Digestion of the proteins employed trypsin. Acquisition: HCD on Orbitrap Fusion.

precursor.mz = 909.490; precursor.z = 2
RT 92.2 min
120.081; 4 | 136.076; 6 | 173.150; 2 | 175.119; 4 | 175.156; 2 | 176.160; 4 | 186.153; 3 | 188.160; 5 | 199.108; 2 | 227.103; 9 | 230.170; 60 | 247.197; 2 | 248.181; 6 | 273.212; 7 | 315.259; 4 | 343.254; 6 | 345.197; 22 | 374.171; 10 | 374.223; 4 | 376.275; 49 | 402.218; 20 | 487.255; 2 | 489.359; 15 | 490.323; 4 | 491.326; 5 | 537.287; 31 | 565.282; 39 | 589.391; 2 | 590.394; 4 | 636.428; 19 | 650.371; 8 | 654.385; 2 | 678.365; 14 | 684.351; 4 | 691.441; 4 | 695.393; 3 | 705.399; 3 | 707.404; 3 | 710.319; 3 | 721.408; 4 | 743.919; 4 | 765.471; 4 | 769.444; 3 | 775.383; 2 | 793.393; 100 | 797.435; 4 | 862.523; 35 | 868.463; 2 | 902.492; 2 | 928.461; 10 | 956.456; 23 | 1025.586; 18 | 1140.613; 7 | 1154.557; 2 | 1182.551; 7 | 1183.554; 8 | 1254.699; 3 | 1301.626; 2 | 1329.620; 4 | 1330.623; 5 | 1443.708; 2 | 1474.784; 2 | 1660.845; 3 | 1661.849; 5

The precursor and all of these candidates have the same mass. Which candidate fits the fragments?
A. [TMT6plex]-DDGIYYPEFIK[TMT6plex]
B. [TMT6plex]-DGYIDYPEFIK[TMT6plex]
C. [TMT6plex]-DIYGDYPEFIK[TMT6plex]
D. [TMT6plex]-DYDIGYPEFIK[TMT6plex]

B, that is, [TMT6plex]-DGYIDYPEFIK[TMT6plex]. Matched b and y ions by option: 11 for A, 15 for B, 13 for C and 11 for D.

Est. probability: 99%
Fragment annotation: 376.275 -> y_1; 489.359 -> y_2; 636.428 -> y_3; 765.471 -> y_4; 862.523 -> y_5; 1025.586 -> y_6; 1140.613 -> y_7; 345.197 -> b_1; 402.218 -> b_2; 565.282 -> b_3; 678.365 -> b_4; 793.393 -> b_5; 956.456 -> b_6; 1182.551 -> b_8; 1329.620 -> b_9; 775.383 -> b_5-H2O; 374.223 -> a_2; 537.287 -> a_3; 650.371 -> a_4; 928.461 -> a_6; 1154.557 -> a_8; 1301.626 -> a_9; 199.108 -> internal PE-CO; 227.103 -> internal PE; 374.171 -> internal PEF; 487.255 -> internal PEFI; 120.081 -> F immonium; 136.076 -> Y immonium; 230.170 -> intact tag; 1183.554 -> b_8 isotope; 1330.623 -> b_9 isotope